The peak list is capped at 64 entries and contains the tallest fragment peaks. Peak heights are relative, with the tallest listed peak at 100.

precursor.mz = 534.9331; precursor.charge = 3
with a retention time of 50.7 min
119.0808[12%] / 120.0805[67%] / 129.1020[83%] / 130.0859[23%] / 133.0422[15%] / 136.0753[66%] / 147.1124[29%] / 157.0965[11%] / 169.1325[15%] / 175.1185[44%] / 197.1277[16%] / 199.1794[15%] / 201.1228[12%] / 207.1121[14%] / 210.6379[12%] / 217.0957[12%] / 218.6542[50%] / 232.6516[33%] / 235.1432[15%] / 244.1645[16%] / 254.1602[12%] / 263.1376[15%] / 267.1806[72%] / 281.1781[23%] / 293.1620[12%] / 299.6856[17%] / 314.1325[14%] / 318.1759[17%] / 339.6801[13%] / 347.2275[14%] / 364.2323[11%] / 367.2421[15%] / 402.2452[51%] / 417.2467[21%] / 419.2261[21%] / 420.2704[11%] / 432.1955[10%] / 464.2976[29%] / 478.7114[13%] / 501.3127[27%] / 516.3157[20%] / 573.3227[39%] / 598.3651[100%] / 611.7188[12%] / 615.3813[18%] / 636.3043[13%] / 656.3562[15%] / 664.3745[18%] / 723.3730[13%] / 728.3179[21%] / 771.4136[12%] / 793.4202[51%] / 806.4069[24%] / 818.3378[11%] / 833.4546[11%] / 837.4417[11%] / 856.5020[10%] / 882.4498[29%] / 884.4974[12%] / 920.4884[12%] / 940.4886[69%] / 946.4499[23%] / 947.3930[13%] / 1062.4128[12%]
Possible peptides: {"LLHGM[+15.9949]C[+57.0215]YNPVINR": "99%"}
Chemical formula: C69H111N21O19S2
Explained intensity: 24%
Backbone bonds with an ion: 6 of 12
Source protein: Ubiquinone biosynthesis O-methyltransferase, mitochondrial (MEDL_53020, A0A8S3UE40)
Position in protein: 274-286
Organism: Mytilus edulis
Order not shown by the fragments: L1-H3, G4-C6, Y7-N8, I11-N12
Marked peaks:
119.0808[12%] [n/a] / 120.0805[67%] [n/a] / 129.1020[83%] [n/a] / 130.0859[23%] [n/a] / 133.0422[15%] [imm(C(cam))] / 136.0753[66%] [imm(Y)] / 147.1124[29%] [n/a] / 157.0965[11%] [n/a] / 169.1325[15%] [n/a] / 175.1185[44%] [y1] / 197.1277[16%] [n/a] / 199.1794[15%] [a2] / 201.1228[12%] [n/a] / 207.1121[14%] [n/a] / 210.6379[12%] [n/a] / 217.0957[12%] [n/a] / 218.6542[50%] [n/a] / 232.6516[33%] [n/a] / 235.1432[15%] [n/a] / 244.1645[16%] [n/a] / 254.1602[12%] [n/a] / 263.1376[15%] [n/a] / 267.1806[72%] [n/a] / 281.1781[23%] [n/a] / 293.1620[12%] [n/a] / 299.6856[17%] [y5^2] / 314.1325[14%] [n/a] / 318.1759[17%] [n/a] / 339.6801[13%] [n/a] / 347.2275[14%] [n/a] / 364.2323[11%] [b3] / 367.2421[15%] [n/a] / 402.2452[51%] [y3] / 417.2467[21%] [n/a] / 419.2261[21%] [n/a] / 420.2704[11%] [n/a] / 432.1955[10%] [n/a] / 464.2976[29%] [n/a] / 478.7114[13%] [n/a] / 501.3127[27%] [y4] / 516.3157[20%] [n/a] / 573.3227[39%] [n/a] / 598.3651[100%] [y5] / 611.7188[12%] [n/a] / 615.3813[18%] [n/a] / 636.3043[13%] [n/a] / 656.3562[15%] [n/a] / 664.3745[18%] [n/a] / 723.3730[13%] [n/a] / 728.3179[21%] [b6] / 771.4136[12%] [n/a] / 793.4202[51%] [n/a] / 806.4069[24%] [n/a] / 818.3378[11%] [n/a] / 833.4546[11%] [n/a] / 837.4417[11%] [n/a] / 856.5020[10%] [n/a] / 882.4498[29%] [n/a] / 884.4974[12%] [n/a] / 920.4884[12%] [n/a] / 940.4886[69%] [n/a] / 946.4499[23%] [n/a] / 947.3930[13%] [n/a] / 1062.4128[12%] [n/a]

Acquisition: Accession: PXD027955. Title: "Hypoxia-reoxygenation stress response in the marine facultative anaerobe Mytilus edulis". Sample from Mytilus edulis. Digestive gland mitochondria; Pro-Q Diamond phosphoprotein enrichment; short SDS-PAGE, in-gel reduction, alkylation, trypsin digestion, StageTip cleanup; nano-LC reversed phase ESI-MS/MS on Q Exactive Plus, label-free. Experimental condition: material: digestive gland mitochondria; extract: phosphoprotein enrichment; treatment: normoxic control. enzyme=trypsin.